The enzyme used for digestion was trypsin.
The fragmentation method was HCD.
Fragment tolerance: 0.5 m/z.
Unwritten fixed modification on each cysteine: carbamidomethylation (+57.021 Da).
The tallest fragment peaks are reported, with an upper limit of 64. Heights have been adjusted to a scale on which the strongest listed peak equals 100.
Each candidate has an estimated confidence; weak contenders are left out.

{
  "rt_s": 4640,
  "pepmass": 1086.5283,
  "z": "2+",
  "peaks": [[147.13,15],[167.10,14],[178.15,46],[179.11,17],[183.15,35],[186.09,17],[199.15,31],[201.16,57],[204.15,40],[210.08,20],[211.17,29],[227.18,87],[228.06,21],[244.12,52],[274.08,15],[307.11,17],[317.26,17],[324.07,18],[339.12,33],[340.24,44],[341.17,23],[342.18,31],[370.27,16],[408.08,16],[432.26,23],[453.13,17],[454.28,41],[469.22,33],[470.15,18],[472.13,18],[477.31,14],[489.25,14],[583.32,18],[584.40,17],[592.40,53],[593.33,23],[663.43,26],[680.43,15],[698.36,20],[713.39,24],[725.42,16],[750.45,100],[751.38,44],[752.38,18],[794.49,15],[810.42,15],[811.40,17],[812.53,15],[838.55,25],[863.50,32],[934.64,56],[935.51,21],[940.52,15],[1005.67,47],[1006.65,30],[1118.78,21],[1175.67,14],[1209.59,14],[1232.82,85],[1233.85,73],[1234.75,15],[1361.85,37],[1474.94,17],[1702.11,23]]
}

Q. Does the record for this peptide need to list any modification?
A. No reportable modification.

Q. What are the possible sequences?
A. EVQDPELEGGLAAISACDGLK (confidence 99%)

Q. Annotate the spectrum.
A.
  147.13 y1
  317.26 y3
  432.26 y4
  592.40 y5
  663.43 y6
  750.45 y7
  863.50 y8
  934.64 y9
  1005.67 y10
  1118.78 y11
  1175.67 y12
  1232.82 y13
  1361.85 y14
  1474.94 y15
  698.36 b6
  811.40 b7
  940.52 b8
  211.17 b2-H2O
  340.24 b3-NH3
  454.28 b4-H2O
  680.43 b6-H2O
  794.49 b7-NH3
  201.16 a2
  593.33 y5 iso1
  751.38 y7 iso1
  935.51 y9 iso1
  1006.65 y10 iso1
  1233.85 y13 iso1

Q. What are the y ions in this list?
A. y1, y3, y4, y5, y6, y7, y8, y9, y10, y11, y12, y13, y14 and y15.

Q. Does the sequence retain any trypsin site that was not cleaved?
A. No, none.

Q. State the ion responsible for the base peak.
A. At m/z 750.45 the ion is y7, which denotes the last 7 residues (SACDGLK), charge 1+.

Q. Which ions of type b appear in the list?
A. b6, b7 and b8.